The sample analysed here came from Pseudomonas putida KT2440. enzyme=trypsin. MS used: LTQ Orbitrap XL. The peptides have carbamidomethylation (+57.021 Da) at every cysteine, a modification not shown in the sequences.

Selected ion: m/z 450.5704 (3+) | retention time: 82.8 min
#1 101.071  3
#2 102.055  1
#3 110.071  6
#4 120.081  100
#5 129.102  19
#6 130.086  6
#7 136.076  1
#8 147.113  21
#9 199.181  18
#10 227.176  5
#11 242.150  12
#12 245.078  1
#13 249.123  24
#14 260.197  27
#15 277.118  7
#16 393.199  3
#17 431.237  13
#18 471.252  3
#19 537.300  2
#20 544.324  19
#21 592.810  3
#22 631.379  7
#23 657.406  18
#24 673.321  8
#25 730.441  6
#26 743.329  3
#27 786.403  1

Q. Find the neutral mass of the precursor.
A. Applying (m/z − 1.00728) × 3 yields 1348.689 Da.

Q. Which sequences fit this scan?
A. FEEDVVQKDIK (confidence 0.99)

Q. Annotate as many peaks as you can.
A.
ion	m/z
imm. Q	101.071
imm. E	102.055
imm. F	120.081
y1-H2O	129.102
y1-NH3	130.086
y1	147.113
ED internal	245.078
a2	249.123
y2	260.197
b2	277.118
VQKD internal	471.252
y9 2+	537.300
y10-H2O 2+	592.810
y5	631.379
y6	730.441
Probable co-eluting peptide: GAILINAAR, 2+, precursor 449.78. Ions: b3 242.150, y4 431.237, y5 544.324, y6 657.406